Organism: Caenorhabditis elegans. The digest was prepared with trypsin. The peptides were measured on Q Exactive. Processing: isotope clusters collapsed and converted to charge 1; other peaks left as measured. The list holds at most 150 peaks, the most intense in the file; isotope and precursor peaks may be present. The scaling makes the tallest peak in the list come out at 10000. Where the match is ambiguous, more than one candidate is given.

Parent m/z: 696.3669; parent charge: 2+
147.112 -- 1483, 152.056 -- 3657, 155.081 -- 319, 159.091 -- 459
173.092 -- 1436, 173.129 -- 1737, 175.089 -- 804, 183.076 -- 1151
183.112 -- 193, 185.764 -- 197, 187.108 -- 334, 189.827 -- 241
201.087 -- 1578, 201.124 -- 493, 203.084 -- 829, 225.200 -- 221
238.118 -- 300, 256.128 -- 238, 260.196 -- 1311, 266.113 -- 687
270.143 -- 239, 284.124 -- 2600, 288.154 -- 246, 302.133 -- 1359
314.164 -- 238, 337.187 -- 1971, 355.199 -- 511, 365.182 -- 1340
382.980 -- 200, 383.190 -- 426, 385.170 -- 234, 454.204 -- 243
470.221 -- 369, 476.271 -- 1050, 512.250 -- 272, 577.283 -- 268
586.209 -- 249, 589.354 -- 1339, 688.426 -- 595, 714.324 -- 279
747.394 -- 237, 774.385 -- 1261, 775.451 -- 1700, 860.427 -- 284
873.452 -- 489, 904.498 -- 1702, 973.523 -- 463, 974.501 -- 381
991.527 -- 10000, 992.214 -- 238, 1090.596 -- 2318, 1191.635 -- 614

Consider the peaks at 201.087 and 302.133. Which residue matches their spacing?
Here the gap is 101.046, a match for threonine (T) with its residue mass of 101.048.

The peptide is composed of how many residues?
Residues: 13.

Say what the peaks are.
147.11 → y1
260.20 → y2
476.27 → y4
589.35 → y5
688.43 → y6
775.45 → y7
904.50 → y8
991.53 → y9
1090.60 → y10
1191.64 → y11
201.09 → b2
302.13 → b3
973.52 → y9-H2O
974.50 → y9-NH3
183.08 → b2-H2O
284.12 → b3-H2O
383.19 → b4-H2O
470.22 → b5-H2O
173.09 → a2
173.13 → internal TV-CO
183.11 → internal TV-H2O
187.11 → internal VS
201.12 → internal TV
270.14 → internal TVS-H2O
288.15 → internal TVS

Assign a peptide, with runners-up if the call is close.
EATVSESVLSELK (99%)